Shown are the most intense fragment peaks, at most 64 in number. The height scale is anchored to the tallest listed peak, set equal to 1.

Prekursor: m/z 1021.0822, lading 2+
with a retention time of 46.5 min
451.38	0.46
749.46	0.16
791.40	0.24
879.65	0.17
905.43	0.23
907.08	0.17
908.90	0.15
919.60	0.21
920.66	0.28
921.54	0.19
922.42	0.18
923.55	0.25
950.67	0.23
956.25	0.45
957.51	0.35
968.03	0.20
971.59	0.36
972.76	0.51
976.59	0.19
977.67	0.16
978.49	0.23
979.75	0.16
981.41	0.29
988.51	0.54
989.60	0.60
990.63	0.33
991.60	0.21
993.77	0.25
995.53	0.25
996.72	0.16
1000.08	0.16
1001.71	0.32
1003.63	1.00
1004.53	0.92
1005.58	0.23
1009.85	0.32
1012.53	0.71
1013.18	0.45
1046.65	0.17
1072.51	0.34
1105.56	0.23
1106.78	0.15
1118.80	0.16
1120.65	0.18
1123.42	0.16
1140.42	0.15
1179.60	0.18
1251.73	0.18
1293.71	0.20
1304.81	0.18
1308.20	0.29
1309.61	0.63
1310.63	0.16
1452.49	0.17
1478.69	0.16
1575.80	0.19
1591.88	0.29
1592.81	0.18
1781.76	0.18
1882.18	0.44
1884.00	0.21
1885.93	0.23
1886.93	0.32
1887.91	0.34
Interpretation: [+304.2071]-NSGEVMTVGINAIK[+304.2071] [0.90]
Monoisotopic mass: 2040.1535 Da; Precursor error: -1.8 ppm; Bonds covered: 6 of 13; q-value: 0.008; Order not fixed by the main ion series: N1-G3, E4-V5, M6-V8, N11-I13
Labelled peaks:
451.38,y1
749.46,y4
919.60,y6
1478.69,y11
791.40,b5
1179.60,b9
905.43,b6-NH3
1105.56,b8-NH3
995.53,a7
1012.53,precursor-H2O 2+

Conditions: The sample under study is from Homo sapiens. Sample conditions: strain: HEK293T; material: cultured cells; extract: AHA-labelled newly synthesized proteins, streptavidin enrichment. Protein digestion was performed with trypsin. Instrument = Orbitrap Fusion Lumos; fragmentation = CID. Fragment masses are of low resolution, good to about 0.5 m/z.